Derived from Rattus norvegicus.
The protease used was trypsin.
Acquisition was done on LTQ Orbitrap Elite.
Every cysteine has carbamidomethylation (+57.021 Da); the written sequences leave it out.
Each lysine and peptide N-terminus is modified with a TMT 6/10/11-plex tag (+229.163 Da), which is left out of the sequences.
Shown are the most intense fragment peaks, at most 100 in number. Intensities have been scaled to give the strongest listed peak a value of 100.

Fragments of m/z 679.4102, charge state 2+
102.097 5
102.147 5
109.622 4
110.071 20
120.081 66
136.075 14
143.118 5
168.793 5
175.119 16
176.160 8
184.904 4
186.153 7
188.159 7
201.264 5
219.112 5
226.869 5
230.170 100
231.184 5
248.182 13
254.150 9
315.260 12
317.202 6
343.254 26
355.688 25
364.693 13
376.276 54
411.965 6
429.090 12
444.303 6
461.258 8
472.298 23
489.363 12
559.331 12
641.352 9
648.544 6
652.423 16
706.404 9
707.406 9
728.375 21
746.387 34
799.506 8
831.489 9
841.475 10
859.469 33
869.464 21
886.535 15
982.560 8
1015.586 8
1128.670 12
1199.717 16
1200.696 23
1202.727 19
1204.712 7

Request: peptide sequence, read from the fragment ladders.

The precursor ion (m/z 679.4102, charge 2+) has a neutral mass of 1356.806 Da.

y ions, from the C-terminus, starting at water plus a proton (19.018):
y1 376.276: +357.258 = K(+229.16)
y2 489.363: +113.087 = L/I
y3 652.423: +163.060 = Y
y4 799.506: +147.083 = F
y5 886.535: +87.029 = S
y6 1015.586: +129.051 = E
From the last y ion to the intact peptide (MH+): 342.23 = L/I with the terminal +229.16

b ladder, read from the N-terminal end, beginning with a proton (1.007):
b1 343.254: +342.247 = L/I with the terminal +229.16
b2 472.298: +129.044 = E
b3 559.331: +87.033 = S
b4 706.404: +147.073 = F
b5 869.464: +163.060 = Y
b6 982.560: +113.096 = L/I
Spacing between the final b ion and MH+ minus water: 357.24 = K(+229.16)

The matched peptide is LESFYIK, calculated mass 1356.806 Da. The ladders do not distinguish L from I.

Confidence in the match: confident, 99%
Peak assignments:
- 120.081: immonium F
- 136.075: immonium Y
- 230.170: cleaved tag
- 315.260: a1
- 343.254: b1
- 376.276: y1
- 444.303: a2
- 472.298: b2
- 489.363: y2
- 559.331: b3
- 652.423: y3
- 706.404: b4
- 799.506: y4
- 841.475: a5
- 869.464: b5
- 886.535: y5
- 982.560: b6
- 1015.586: y6